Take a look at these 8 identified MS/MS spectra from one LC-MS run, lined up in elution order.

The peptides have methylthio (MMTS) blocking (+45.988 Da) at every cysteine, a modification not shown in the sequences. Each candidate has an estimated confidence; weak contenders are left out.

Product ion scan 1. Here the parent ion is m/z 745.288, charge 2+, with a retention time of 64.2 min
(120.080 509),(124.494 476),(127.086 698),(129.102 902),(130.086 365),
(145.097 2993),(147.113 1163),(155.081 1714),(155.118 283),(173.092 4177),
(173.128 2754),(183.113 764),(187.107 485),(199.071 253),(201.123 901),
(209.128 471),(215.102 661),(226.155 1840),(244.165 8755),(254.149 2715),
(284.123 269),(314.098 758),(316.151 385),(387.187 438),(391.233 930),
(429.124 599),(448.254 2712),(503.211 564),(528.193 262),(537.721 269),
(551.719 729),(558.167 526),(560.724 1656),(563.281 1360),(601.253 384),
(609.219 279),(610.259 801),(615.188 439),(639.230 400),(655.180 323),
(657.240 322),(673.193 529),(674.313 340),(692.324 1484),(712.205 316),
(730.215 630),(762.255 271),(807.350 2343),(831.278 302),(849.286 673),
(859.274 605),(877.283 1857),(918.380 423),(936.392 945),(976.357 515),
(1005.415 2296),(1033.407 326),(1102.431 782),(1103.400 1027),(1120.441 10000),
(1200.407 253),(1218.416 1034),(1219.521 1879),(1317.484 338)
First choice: ATVDS(+79.97)EDEDGFPK (almost certain)
PTMs: phosphorylation on S5
Chemical formula: C59H89N14O29P
Intensity explained: 79%
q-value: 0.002
Residues the ladder does not order: A1-T2
Labelled peaks:
(120.080 509) imm(F),(124.494 476) unassigned,(127.086 698) unassigned,(129.102 902) y1-H2O,(130.086 365) y1-NH3,
(145.097 2993) a2,(147.113 1163) y1,(155.081 1714) b2-H2O,(155.118 283) unassigned,(173.092 4177) b2,
(173.128 2754) int(TV-CO),(183.113 764) int(TV-H2O),(187.107 485) int(VD-CO),(199.071 253) unassigned,(201.123 901) int(TV),
(209.128 471) unassigned,(215.102 661) int(VD),(226.155 1840) y2-H2O,(244.165 8755) y2,(254.149 2715) b3-H2O,
(284.123 269) unassigned,(314.098 758) unassigned,(316.151 385) int(TVD),(387.187 438) b4,(391.233 930) y3,
(429.124 599) unassigned,(448.254 2712) y4,(503.211 564) y9-H3PO4 2+,(528.193 262) unassigned,(537.721 269) unassigned,
(551.719 729) unassigned,(558.167 526) unassigned,(560.724 1656) y10-H3PO4 2+,(563.281 1360) y5,(601.253 384) unassigned,
(609.219 279) unassigned,(610.259 801) y11-H3PO4 2+,(615.188 439) unassigned,(639.230 400) unassigned,(655.180 323) unassigned,
(657.240 322) unassigned,(673.193 529) unassigned,(674.313 340) y6-H2O,(692.324 1484) y6,(712.205 316) unassigned,
(730.215 630) unassigned,(762.255 271) unassigned,(807.350 2343) y7,(831.278 302) unassigned,(849.286 673) unassigned,
(859.274 605) unassigned,(877.283 1857) unassigned,(918.380 423) y8-H2O,(936.392 945) y8,(976.357 515) unassigned,
(1005.415 2296) y9-H3PO4,(1033.407 326) unassigned,(1102.431 782) unassigned,(1103.400 1027) y9,(1120.441 10000) y10-H3PO4,
(1200.407 253) y10-H2O,(1218.416 1034) y10,(1219.521 1879) unassigned,(1317.484 338) y11

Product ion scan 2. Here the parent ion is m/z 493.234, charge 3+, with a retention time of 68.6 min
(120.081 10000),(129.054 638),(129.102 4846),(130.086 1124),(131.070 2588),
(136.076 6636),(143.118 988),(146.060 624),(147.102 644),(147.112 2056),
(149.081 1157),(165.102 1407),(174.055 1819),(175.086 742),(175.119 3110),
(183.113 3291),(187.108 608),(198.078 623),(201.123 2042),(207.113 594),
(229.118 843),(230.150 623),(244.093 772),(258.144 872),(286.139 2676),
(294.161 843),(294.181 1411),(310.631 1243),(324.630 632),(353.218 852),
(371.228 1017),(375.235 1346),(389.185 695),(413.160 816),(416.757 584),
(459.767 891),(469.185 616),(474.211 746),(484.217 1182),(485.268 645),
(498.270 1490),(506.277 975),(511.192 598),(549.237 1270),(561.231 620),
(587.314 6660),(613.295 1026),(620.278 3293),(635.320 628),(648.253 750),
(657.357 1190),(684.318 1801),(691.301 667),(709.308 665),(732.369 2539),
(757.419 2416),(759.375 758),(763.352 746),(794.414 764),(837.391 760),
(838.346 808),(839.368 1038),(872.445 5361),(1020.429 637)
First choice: EVTKEDYN(+0.98)GFFK (highly likely)
PTMs: deamidation on N8
Chemical formula: C68H96N14O23
Intensity explained: 33%
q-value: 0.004
Residues the ladder does not order: E1-V2, T3-K4, E5-Y7, G9-F10
Labelled peaks:
(120.081 10000) imm(F),(129.054 638) unassigned,(129.102 4846) y1-H2O,(130.086 1124) y1-NH3,(131.070 2588) unassigned,
(136.076 6636) imm(Y),(143.118 988) unassigned,(146.060 624) unassigned,(147.102 644) unassigned,(147.112 2056) y1,
(149.081 1157) unassigned,(165.102 1407) unassigned,(174.055 1819) unassigned,(175.086 742) unassigned,(175.119 3110) unassigned,
(183.113 3291) unassigned,(187.108 608) unassigned,(198.078 623) unassigned,(201.123 2042) a2,(207.113 594) unassigned,
(229.118 843) b2,(230.150 623) unassigned,(244.093 772) unassigned,(258.144 872) unassigned,(286.139 2676) unassigned,
(294.161 843) unassigned,(294.181 1411) y2,(310.631 1243) unassigned,(324.630 632) unassigned,(353.218 852) unassigned,
(371.228 1017) unassigned,(375.235 1346) unassigned,(389.185 695) unassigned,(413.160 816) unassigned,(416.757 584) unassigned,
(459.767 891) unassigned,(469.185 616) unassigned,(474.211 746) unassigned,(484.217 1182) unassigned,(485.268 645) unassigned,
(498.270 1490) y4,(506.277 975) unassigned,(511.192 598) unassigned,(549.237 1270) unassigned,(561.231 620) unassigned,
(587.314 6660) unassigned,(613.295 1026) y5,(620.278 3293) unassigned,(635.320 628) unassigned,(648.253 750) unassigned,
(657.357 1190) unassigned,(684.318 1801) b6-H2O,(691.301 667) unassigned,(709.308 665) unassigned,(732.369 2539) unassigned,
(757.419 2416) unassigned,(759.375 758) unassigned,(763.352 746) unassigned,(794.414 764) unassigned,(837.391 760) unassigned,
(838.346 808) unassigned,(839.368 1038) unassigned,(872.445 5361) unassigned,(1020.429 637) y8

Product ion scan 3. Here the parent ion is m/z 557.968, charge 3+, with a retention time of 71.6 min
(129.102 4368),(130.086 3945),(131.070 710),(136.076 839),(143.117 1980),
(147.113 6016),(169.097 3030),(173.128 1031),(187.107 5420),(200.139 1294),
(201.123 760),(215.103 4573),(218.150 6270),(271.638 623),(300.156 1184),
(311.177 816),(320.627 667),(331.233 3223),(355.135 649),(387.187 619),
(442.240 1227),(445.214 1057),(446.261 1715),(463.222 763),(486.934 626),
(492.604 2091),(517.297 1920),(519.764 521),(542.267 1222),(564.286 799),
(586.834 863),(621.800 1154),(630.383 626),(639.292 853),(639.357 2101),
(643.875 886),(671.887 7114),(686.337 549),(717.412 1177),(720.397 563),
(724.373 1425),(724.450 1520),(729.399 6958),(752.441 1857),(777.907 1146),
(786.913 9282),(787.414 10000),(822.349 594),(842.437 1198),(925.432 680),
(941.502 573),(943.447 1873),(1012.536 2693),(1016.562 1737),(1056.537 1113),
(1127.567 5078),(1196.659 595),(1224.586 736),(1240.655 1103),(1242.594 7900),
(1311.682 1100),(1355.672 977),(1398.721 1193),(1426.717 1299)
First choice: VDDGIRPTTSLADLAK (almost certain)
PTMs: none
Chemical formula: C71H122N20O26
Intensity explained: 59%
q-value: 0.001
Residues the ladder does not order: G4-I5, P7-T9
Labelled peaks:
(129.102 4368) y1-H2O,(130.086 3945) y1-NH3,(131.070 710) unassigned,(136.076 839) unassigned,(143.117 1980) unassigned,
(147.113 6016) y1,(169.097 3030) unassigned,(173.128 1031) unassigned,(187.107 5420) a2,(200.139 1294) y2-H2O,
(201.123 760) y2-NH3,(215.103 4573) b2,(218.150 6270) y2,(271.638 623) unassigned,(300.156 1184) int(PTT),
(311.177 816) unassigned,(320.627 667) unassigned,(331.233 3223) y3,(355.135 649) unassigned,(387.187 619) int(PTTS),
(442.240 1227) int(DGIR),(445.214 1057) unassigned,(446.261 1715) y4,(463.222 763) unassigned,(486.934 626) unassigned,
(492.604 2091) unassigned,(517.297 1920) y5,(519.764 521) unassigned,(542.267 1222) unassigned,(564.286 799) unassigned,
(586.834 863) y11 2+,(621.800 1154) unassigned,(630.383 626) y6,(639.292 853) unassigned,(639.357 2101) unassigned,
(643.875 886) unassigned,(671.887 7114) y13 2+,(686.337 549) unassigned,(717.412 1177) y7,(720.397 563) y14-H2O 2+,
(724.373 1425) unassigned,(724.450 1520) unassigned,(729.399 6958) y14 2+,(752.441 1857) unassigned,(777.907 1146) y15-H2O 2+,
(786.913 9282) y15 2+,(787.414 10000) y15 2+ isotope,(822.349 594) unassigned,(842.437 1198) unassigned,(925.432 680) unassigned,
(941.502 573) unassigned,(943.447 1873) unassigned,(1012.536 2693) unassigned,(1016.562 1737) y10,(1056.537 1113) unassigned,
(1127.567 5078) unassigned,(1196.659 595) unassigned,(1224.586 736) unassigned,(1240.655 1103) unassigned,(1242.594 7900) unassigned,
(1311.682 1100) unassigned,(1355.672 977) unassigned,(1398.721 1193) unassigned,(1426.717 1299) unassigned

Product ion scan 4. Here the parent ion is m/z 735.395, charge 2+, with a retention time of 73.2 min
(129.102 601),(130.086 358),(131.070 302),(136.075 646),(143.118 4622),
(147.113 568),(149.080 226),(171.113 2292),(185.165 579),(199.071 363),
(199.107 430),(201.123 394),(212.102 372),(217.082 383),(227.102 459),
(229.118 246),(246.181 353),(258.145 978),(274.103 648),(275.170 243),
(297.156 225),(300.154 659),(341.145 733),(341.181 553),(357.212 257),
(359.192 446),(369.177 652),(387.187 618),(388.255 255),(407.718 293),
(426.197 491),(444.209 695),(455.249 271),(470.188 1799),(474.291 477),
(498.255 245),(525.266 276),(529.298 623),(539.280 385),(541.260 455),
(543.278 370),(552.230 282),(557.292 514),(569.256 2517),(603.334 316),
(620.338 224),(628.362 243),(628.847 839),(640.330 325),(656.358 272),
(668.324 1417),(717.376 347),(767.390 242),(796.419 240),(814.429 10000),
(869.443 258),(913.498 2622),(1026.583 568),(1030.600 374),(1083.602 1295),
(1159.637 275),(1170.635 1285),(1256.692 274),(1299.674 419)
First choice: GIESGLVPNEEVVK (almost certain)
PTMs: none
Chemical formula: C64H108N16O23
Intensity explained: 83%
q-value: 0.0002
Residues the ladder does not order: G1-I2, E11-V12
Labelled peaks:
(129.102 601) y1-H2O,(130.086 358) y1-NH3,(131.070 302) unassigned,(136.075 646) unassigned,(143.118 4622) a2,
(147.113 568) y1,(149.080 226) unassigned,(171.113 2292) b2,(185.165 579) unassigned,(199.071 363) int(ES-H2O),
(199.107 430) unassigned,(201.123 394) int(EV-CO),(212.102 372) int(PN),(217.082 383) int(ES),(227.102 459) unassigned,
(229.118 246) int(EV),(246.181 353) y2,(258.145 978) int(SGL),(274.103 648) int(ESG),(275.170 243) unassigned,
(297.156 225) unassigned,(300.154 659) b3,(341.145 733) int(PNE),(341.181 553) unassigned,(357.212 257) int(SGLV),
(359.192 446) a4,(369.177 652) b4-H2O,(387.187 618) b4,(388.255 255) unassigned,(407.718 293) y7 2+,
(426.197 491) b5-H2O,(444.209 695) b5,(455.249 271) unassigned,(470.188 1799) int(PNEE),(474.291 477) y4,
(498.255 245) unassigned,(525.266 276) unassigned,(529.298 623) a6,(539.280 385) b6-H2O,(541.260 455) unassigned,
(543.278 370) unassigned,(552.230 282) unassigned,(557.292 514) b6,(569.256 2517) int(PNEEV),(603.334 316) y5,
(620.338 224) unassigned,(628.362 243) a7,(628.847 839) unassigned,(640.330 325) unassigned,(656.358 272) b7,
(668.324 1417) int(PNEEVV),(717.376 347) y6,(767.390 242) unassigned,(796.419 240) y7-H2O,(814.429 10000) y7,
(869.443 258) unassigned,(913.498 2622) y8,(1026.583 568) y9,(1030.600 374) unassigned,(1083.602 1295) y10,
(1159.637 275) unassigned,(1170.635 1285) y11,(1256.692 274) unassigned,(1299.674 419) y12

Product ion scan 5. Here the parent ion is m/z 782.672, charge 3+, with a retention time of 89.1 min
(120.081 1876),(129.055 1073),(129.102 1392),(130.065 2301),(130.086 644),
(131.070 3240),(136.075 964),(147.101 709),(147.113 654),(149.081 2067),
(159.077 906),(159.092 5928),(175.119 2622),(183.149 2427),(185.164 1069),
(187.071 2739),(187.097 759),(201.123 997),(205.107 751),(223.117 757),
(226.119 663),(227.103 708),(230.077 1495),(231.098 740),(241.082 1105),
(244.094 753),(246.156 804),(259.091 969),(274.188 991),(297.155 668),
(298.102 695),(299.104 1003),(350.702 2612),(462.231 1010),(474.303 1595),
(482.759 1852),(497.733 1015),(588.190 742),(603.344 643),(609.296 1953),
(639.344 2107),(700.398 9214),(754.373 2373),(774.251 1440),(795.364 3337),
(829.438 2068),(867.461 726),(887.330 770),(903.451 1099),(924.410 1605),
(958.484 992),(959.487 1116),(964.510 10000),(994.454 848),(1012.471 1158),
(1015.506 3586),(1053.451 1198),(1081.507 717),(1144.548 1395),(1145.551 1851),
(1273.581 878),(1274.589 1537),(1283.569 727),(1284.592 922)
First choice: NDDQDADLWEEGEEPETVVR (almost certain)
PTMs: none
Chemical formula: C97H144N26O42
Intensity explained: 37%
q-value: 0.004
Residues the ladder does not order: N1-D2, D3-D5, A6-D7, T17-V18
Labelled peaks:
(120.081 1876) unassigned,(129.055 1073) unassigned,(129.102 1392) unassigned,(130.065 2301) unassigned,(130.086 644) unassigned,
(131.070 3240) unassigned,(136.075 964) unassigned,(147.101 709) unassigned,(147.113 654) unassigned,(149.081 2067) unassigned,
(159.077 906) unassigned,(159.092 5928) imm(W),(175.119 2622) y1,(183.149 2427) unassigned,(185.164 1069) unassigned,
(187.071 2739) unassigned,(187.097 759) unassigned,(201.123 997) unassigned,(205.107 751) unassigned,(223.117 757) unassigned,
(226.119 663) unassigned,(227.103 708) unassigned,(230.077 1495) b2,(231.098 740) unassigned,(241.082 1105) unassigned,
(244.094 753) unassigned,(246.156 804) unassigned,(259.091 969) unassigned,(274.188 991) y2,(297.155 668) unassigned,
(298.102 695) unassigned,(299.104 1003) unassigned,(350.702 2612) y6 2+,(462.231 1010) unassigned,(474.303 1595) y4,
(482.759 1852) unassigned,(497.733 1015) unassigned,(588.190 742) b5,(603.344 643) y5,(609.296 1953) unassigned,
(639.344 2107) unassigned,(700.398 9214) y6,(754.373 2373) unassigned,(774.251 1440) b7,(795.364 3337) unassigned,
(829.438 2068) y7,(867.461 726) unassigned,(887.330 770) b8,(903.451 1099) unassigned,(924.410 1605) unassigned,
(958.484 992) y8,(959.487 1116) y8 isotope,(964.510 10000) unassigned,(994.454 848) unassigned,(1012.471 1158) unassigned,
(1015.506 3586) y9,(1053.451 1198) unassigned,(1081.507 717) unassigned,(1144.548 1395) y10,(1145.551 1851) y10 isotope,
(1273.581 878) y11,(1274.589 1537) unassigned,(1283.569 727) unassigned,(1284.592 922) unassigned

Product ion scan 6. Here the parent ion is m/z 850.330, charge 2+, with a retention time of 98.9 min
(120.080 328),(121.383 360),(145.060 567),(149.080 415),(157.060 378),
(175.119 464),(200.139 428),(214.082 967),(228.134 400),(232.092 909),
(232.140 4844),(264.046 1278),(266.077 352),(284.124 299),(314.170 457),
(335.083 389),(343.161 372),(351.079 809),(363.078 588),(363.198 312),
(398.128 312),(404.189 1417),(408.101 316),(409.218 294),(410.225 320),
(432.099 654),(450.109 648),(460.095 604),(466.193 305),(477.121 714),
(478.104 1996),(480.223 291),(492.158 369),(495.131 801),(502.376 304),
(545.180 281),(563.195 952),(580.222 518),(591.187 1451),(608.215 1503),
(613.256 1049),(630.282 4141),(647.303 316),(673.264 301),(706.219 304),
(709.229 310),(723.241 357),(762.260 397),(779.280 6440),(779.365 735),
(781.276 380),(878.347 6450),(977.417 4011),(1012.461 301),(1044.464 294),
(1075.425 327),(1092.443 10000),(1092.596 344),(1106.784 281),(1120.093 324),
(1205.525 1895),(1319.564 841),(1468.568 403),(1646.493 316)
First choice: SGSCNIDVVCPEGDGR (almost certain)
PTMs: only the fixed ones
Chemical formula: C64H106N20O26S4
Intensity explained: 83%
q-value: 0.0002
Residues the ladder does not order: S1-G2, P11-E12, G13-D14
Labelled peaks:
(120.080 328) unassigned,(121.383 360) unassigned,(145.060 567) b2,(149.080 415) unassigned,(157.060 378) unassigned,
(175.119 464) y1,(200.139 428) int(NI-CO),(214.082 967) b3-H2O,(228.134 400) int(NI),(232.092 909) b3,
(232.140 4844) y2,(264.046 1278) int(CN),(266.077 352) unassigned,(284.124 299) int(PEG),(314.170 457) int(DVV),
(335.083 389) unassigned,(343.161 372) int(NID),(351.079 809) int(SCN),(363.078 588) b4-H2O,(363.198 312) unassigned,
(398.128 312) unassigned,(404.189 1417) y4,(408.101 316) int(GSCN),(409.218 294) unassigned,(410.225 320) unassigned,
(432.099 654) unassigned,(450.109 648) unassigned,(460.095 604) unassigned,(466.193 305) unassigned,(477.121 714) b5-H2O,
(478.104 1996) b5-NH3,(480.223 291) unassigned,(492.158 369) int(CNID),(495.131 801) b5,(502.376 304) unassigned,
(545.180 281) unassigned,(563.195 952) unassigned,(580.222 518) a6,(591.187 1451) b6-NH3,(608.215 1503) b6,
(613.256 1049) y6-NH3,(630.282 4141) y6,(647.303 316) unassigned,(673.264 301) unassigned,(706.219 304) b7-NH3,
(709.229 310) unassigned,(723.241 357) b7,(762.260 397) unassigned,(779.280 6440) y7,(779.365 735) unassigned,
(781.276 380) unassigned,(878.347 6450) y8,(977.417 4011) y9,(1012.461 301) unassigned,(1044.464 294) unassigned,
(1075.425 327) y10-NH3,(1092.443 10000) y10,(1092.596 344) unassigned,(1106.784 281) unassigned,(1120.093 324) unassigned,
(1205.525 1895) y11,(1319.564 841) y12,(1468.568 403) y13,(1646.493 316) unassigned

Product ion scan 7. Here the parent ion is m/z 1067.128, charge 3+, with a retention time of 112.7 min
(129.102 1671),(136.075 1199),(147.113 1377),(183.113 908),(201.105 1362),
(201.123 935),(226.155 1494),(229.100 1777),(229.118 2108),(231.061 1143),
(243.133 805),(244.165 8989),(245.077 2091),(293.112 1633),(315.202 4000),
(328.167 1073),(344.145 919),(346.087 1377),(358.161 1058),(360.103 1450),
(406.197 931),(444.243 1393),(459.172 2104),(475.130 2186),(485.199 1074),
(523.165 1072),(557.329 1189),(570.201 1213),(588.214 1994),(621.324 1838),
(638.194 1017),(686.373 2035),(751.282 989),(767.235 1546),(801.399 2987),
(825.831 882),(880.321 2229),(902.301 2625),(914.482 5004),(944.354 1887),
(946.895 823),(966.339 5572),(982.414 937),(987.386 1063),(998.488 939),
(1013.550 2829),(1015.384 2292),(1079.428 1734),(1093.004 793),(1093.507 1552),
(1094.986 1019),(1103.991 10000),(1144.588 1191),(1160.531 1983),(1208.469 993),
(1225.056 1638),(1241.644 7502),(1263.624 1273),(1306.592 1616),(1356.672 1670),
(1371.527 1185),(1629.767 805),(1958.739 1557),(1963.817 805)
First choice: LDDDEYELPGSNEAGSEDPMVIDELEAPK + a sodium ion in place of a proton (+21.982 Da) (site open) (highly likely)
Labelled peaks:
(129.102 1671) y1-H2O,(136.075 1199) imm(Y),(147.113 1377) y1,(183.113 908) unassigned,(201.105 1362) int(PM-CO),
(201.123 935) a2,(226.155 1494) y2-H2O,(229.100 1777) int(PM),(229.118 2108) b2,(231.061 1143) int(DD),
(243.133 805) int(EL),(244.165 8989) y2,(245.077 2091) int(DE),(293.112 1633) int(EY),(315.202 4000) y3,
(328.167 1073) int(PMV),(344.145 919) b3,(346.087 1377) int(DDD),(358.161 1058) int(IDE),(360.103 1450) int(DDE),
(406.197 931) int(YEL),(444.243 1393) y4,(459.172 2104) b4,(475.130 2186) int(DDDE),(485.199 1074) unassigned,
(523.165 1072) int(DDEY),(557.329 1189) y5,(570.201 1213) b5-H2O,(588.214 1994) b5,(621.324 1838) y11 2+,
(638.194 1017) unassigned,(686.373 2035) y6,(751.282 989) b6,(767.235 1546) unassigned,(801.399 2987) y7,
(825.831 882) unassigned,(880.321 2229) b7,(902.301 2625) unassigned,(914.482 5004) y8,(944.354 1887) unassigned,
(946.895 823) unassigned,(966.339 5572) unassigned,(982.414 937) unassigned,(987.386 1063) unassigned,(998.488 939) unassigned,
(1013.550 2829) y9,(1015.384 2292) unassigned,(1079.428 1734) unassigned,(1093.004 793) unassigned,(1093.507 1552) unassigned,
(1094.986 1019) y21-H2O 2+,(1103.991 10000) y21 2+,(1144.588 1191) y10,(1160.531 1983) y22 2+,(1208.469 993) unassigned,
(1225.056 1638) y23 2+,(1241.644 7502) y11,(1263.624 1273) unassigned,(1306.592 1616) y24 2+,(1356.672 1670) y12,
(1371.527 1185) unassigned,(1629.767 805) y15,(1958.739 1557) b18,(1963.817 805) unassigned

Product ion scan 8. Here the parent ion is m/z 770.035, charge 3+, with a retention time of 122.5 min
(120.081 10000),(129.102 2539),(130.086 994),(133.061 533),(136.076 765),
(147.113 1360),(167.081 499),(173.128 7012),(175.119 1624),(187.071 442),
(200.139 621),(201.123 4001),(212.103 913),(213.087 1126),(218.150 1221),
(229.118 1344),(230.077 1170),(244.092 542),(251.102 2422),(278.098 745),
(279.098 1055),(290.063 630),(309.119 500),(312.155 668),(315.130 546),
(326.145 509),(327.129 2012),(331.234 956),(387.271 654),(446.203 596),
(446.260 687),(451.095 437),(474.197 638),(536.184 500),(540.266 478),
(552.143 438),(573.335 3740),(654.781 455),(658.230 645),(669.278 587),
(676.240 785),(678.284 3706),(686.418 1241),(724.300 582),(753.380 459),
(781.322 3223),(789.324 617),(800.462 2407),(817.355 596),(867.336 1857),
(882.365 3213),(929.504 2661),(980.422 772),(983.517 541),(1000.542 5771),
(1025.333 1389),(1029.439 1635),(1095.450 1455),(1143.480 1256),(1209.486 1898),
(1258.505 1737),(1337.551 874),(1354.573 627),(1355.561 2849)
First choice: DYCKPDVIDNVAENLGEVLR (almost certain)
PTMs: only the fixed ones
Chemical formula: C98H158N26O34S2
Intensity explained: 31%
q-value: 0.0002
Residues the ladder does not order: D1-Y2, C3-V7, G16-E17, V18-L19
Labelled peaks:
(120.081 10000) unassigned,(129.102 2539) unassigned,(130.086 994) unassigned,(133.061 533) unassigned,(136.076 765) imm(Y),
(147.113 1360) unassigned,(167.081 499) unassigned,(173.128 7012) unassigned,(175.119 1624) y1,(187.071 442) unassigned,
(200.139 621) unassigned,(201.123 4001) unassigned,(212.103 913) unassigned,(213.087 1126) unassigned,(218.150 1221) unassigned,
(229.118 1344) unassigned,(230.077 1170) unassigned,(244.092 542) unassigned,(251.102 2422) a2,(278.098 745) unassigned,
(279.098 1055) b2,(290.063 630) unassigned,(309.119 500) unassigned,(312.155 668) int(PDV),(315.130 546) int(AEN),
(326.145 509) unassigned,(327.129 2012) unassigned,(331.234 956) unassigned,(387.271 654) y3,(446.203 596) unassigned,
(446.260 687) unassigned,(451.095 437) unassigned,(474.197 638) unassigned,(536.184 500) unassigned,(540.266 478) int(PDVID),
(552.143 438) unassigned,(573.335 3740) y5,(654.781 455) b11 2+,(658.230 645) unassigned,(669.278 587) unassigned,
(676.240 785) unassigned,(678.284 3706) unassigned,(686.418 1241) y6,(724.300 582) unassigned,(753.380 459) unassigned,
(781.322 3223) unassigned,(789.324 617) unassigned,(800.462 2407) y7,(817.355 596) unassigned,(867.336 1857) b7,
(882.365 3213) unassigned,(929.504 2661) y8,(980.422 772) b8,(983.517 541) y9-NH3,(1000.542 5771) y9,
(1025.333 1389) unassigned,(1029.439 1635) unassigned,(1095.450 1455) b9,(1143.480 1256) unassigned,(1209.486 1898) b10,
(1258.505 1737) unassigned,(1337.551 874) unassigned,(1354.573 627) unassigned,(1355.561 2849) unassigned

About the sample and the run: Taxonomy: Marchantia polymorpha. The proteins had been digested by trypsin. Tandem mass spectra were obtained on Orbitrap Exploris 480 by means of HCD fragmentation.